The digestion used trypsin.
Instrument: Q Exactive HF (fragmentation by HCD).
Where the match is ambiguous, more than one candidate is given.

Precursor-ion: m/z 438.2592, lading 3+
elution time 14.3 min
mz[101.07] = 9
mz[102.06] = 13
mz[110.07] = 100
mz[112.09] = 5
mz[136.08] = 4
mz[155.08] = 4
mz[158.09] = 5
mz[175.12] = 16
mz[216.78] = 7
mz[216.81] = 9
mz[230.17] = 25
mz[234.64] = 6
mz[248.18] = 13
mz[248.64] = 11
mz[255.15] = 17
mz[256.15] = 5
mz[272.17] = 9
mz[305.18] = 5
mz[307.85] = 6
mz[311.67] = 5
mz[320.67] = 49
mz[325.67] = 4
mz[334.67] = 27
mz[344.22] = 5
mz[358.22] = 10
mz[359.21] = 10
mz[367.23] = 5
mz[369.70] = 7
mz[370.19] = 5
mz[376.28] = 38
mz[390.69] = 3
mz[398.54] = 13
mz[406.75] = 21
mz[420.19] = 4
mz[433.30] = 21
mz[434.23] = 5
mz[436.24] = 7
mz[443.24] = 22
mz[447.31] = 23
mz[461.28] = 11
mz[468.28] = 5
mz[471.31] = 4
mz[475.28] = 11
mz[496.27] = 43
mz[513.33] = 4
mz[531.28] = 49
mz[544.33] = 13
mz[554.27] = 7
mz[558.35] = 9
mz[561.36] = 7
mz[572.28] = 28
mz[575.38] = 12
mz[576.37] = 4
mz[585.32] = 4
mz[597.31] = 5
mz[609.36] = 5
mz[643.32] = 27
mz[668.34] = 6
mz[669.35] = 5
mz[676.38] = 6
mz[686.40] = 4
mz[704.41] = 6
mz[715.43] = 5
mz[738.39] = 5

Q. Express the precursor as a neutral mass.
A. First m/z − 1.00728, then × 3: 1311.756 Da.

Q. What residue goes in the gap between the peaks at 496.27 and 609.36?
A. That is a gap of 113.09, so it matches leucine or isoleucine (L/I) (residue mass 113.08).

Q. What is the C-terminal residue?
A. Lysine, written K.

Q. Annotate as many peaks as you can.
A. y1 +K[+229.1629] at 376.28; y2 +A at 447.31; y3 +Q at 575.38; y4 +E at 704.41; b1 +[+229.1629]-E at 359.21; b2 +H at 496.27; b2^2 at 248.64; b3 +L at 609.36; b3^2 at 305.18; b4 +E at 738.39; b4^2 at 369.70; y3-NH3 at 558.35; a2 at 468.28; imm Q at 101.07; imm E at 102.06; imm H at 110.07; intact tag at 230.17

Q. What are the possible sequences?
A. [+229.1629]-EHLEQAK[+229.1629] (99%)
Probably co-isolated: [+229.1629]-WDHAEGNPR [z=3] - y1 at 175.12; y2 at 272.17; y4 at 443.24; b2 at 531.28; y5 at 572.28; y6 at 643.32; b3 at 668.34